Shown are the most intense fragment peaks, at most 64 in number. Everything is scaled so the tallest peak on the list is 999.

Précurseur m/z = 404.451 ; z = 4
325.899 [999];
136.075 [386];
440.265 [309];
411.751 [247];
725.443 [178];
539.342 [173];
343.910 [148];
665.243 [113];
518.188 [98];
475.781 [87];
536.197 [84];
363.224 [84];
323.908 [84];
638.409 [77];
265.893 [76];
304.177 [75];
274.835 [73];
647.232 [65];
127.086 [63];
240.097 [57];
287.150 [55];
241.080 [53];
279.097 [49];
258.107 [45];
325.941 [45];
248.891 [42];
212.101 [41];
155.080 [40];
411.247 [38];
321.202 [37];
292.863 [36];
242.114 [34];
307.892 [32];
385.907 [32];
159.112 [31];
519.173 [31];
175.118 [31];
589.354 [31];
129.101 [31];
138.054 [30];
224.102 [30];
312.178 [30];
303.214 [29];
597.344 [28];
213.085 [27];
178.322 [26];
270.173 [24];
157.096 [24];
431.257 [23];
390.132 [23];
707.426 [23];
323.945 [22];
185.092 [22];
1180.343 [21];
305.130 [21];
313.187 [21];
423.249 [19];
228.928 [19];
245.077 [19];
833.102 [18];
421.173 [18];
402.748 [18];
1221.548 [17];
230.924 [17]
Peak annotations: 303.214: y2, 440.265: y3, 539.342: y4, 270.173: y4(2+), 638.409: y5, 725.443: y6, 363.224: y6(2+), 411.751: y7(2+), 274.835: y7(3+), 475.781: y9(2+), 258.107: b2, 421.173: b3, 536.197: b4, 665.243: b5, 129.101: y1-18, 423.249: y3-17, 707.426: y6-18, 402.748: y7-18(2+), 431.257: y8-18(2+), 240.097: b2-18, 241.080: b2-17, 518.188: b4-18, 519.173: b4-17, 647.232: b5-18, 127.086: int. GP-28, 155.080: int. GP, 157.096: int. PS-28, 185.092: int. PS, 224.102: int. GPS-18, 242.114: int. GPS, 245.077: int. DE, 279.097: int. YD, 136.075: immonium Y
Proposed peptides:
#1 QEYDEAGPSVVHRK - 99%
Matched intensity: 55%
Bonds covered: 10 of 13
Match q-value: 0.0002
Order not shown by the fragments: Q1-E2, A6-G7, R13-K14

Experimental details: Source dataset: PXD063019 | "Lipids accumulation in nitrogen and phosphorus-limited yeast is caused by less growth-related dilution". Species listed for the study: Yarrowia lipolytica and Rhodotorula toruloides. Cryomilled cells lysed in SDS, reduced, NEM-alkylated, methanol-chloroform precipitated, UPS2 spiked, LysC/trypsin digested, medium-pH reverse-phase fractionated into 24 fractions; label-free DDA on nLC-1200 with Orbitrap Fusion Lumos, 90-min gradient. Sample conditions: strain: IFO0880; material: cells; method: label-free data-dependent acquisition, Orbitrap Fusion Lumos. Enzyme used for proteolysis: trypsin. Peptides were fragmented with HCD.